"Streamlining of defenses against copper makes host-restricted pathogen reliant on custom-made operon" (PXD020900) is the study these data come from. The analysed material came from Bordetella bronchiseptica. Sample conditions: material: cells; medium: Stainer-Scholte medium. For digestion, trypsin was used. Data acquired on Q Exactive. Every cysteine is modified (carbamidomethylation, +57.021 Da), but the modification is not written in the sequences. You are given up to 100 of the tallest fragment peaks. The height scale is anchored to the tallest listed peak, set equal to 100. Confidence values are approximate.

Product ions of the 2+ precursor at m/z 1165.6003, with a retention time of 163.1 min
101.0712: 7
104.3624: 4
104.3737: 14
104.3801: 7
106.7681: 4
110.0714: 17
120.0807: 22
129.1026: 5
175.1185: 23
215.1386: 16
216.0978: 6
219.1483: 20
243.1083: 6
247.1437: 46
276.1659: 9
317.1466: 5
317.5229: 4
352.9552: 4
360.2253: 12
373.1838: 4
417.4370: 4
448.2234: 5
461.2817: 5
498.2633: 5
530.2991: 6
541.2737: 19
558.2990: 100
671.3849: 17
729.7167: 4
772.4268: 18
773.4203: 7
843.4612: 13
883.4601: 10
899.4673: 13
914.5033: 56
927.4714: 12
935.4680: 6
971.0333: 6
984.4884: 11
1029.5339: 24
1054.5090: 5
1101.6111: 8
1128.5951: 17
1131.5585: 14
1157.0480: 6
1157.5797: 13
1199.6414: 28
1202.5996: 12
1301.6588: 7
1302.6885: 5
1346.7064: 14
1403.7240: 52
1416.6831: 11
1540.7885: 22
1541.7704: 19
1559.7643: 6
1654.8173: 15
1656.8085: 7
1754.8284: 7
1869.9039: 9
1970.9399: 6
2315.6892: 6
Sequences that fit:
1. VFITSQNHGFAVDAATLPANTR: 99%
Mods: none
Explained intensity: 81%
Bonds covered: 18 of 21
From protein: Carbamoyl phosphate synthase small chain (carA, A0ABR4R9T1)
Location: 311-332
Taxon: Bordetella bronchiseptica
Precursor neutral mass: 2329.186 Da
Residues the ladder does not order: V1-F2, S5-Q6, A19-N20
Annotation: 175.1185: y1+, 276.1659: y2+, 558.2990: y5+, 671.3849: y6+, 772.4268: y7+, 843.4612: y8+, 914.5033: y9+, 1029.5339: y10+, 1128.5951: y11+, 1199.6414: y12+, 1346.7064: y13+, 1403.7240: y14+, 1540.7885: y15+, 1654.8173: y16+, 1869.9039: y18+, 1970.9399: y19+, 247.1437: b2+, 360.2253: b3+, 461.2817: b4+, 927.4714: b8+, 984.4884: b9+, 1131.5585: b10+, 1202.5996: b11+, 1301.6588: b12+, 1416.6831: b13+, 935.4680: b18++, 373.1838: y3-NH3+, 541.2737: y5-NH3+, 530.2991: b5-H2O+, 219.1483: a2+, 899.4673: a8+, 215.1386: int(IT), 216.0978: int(SQ), 243.1083: int(QN), 317.1466: int(TSQ), 101.0712: immonium Q, 110.0714: immonium H, 120.0807: immonium F